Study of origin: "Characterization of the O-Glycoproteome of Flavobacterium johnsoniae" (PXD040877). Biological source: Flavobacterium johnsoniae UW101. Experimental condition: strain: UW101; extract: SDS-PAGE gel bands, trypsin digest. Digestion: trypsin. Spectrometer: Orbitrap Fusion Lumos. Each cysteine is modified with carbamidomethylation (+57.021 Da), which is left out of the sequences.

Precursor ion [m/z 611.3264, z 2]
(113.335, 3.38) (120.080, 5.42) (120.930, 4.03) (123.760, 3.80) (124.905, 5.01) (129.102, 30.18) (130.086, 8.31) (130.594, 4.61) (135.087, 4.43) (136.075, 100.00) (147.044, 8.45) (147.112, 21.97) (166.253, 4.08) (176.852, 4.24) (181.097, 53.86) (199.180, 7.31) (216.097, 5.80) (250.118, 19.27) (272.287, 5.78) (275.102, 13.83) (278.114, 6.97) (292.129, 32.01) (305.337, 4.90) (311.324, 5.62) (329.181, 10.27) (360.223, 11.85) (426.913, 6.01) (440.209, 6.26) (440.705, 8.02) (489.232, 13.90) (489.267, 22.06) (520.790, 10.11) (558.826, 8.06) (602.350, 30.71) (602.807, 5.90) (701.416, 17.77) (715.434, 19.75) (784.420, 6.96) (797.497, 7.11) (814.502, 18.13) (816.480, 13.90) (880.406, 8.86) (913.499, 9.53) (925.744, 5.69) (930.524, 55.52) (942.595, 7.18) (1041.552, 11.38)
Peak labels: 147.112 [y1], 360.223 [y3], 489.267 [y4], 602.350 [y5], 715.434 [y6], 816.480 [y7], 930.524 [y8], 292.129 [b2], 129.102 [y1-H2O], 130.086 [y1-NH3], 913.499 [y8-NH3], 1041.552 [y9-NH3], 520.790 [y9-H2O++], 275.102 [b2-NH3], 602.807 [prec-NH3++], 216.097 [int NT], 329.181 [int NTL], 136.075 [imm. Y]
Best hit: YQNTLIENVK
P(correct): 99%
Modifications: none
Chemical formula: C54H88N14O18
Error: -1.5 ppm
Cleavages seen: 7 of 9
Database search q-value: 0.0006
Source protein: Glutamine synthetase, catalytic region (Fjoh_2345, A5FHE2)
Location: 623-632
Order not shown by the fragments: Y1-Q2, N8-V9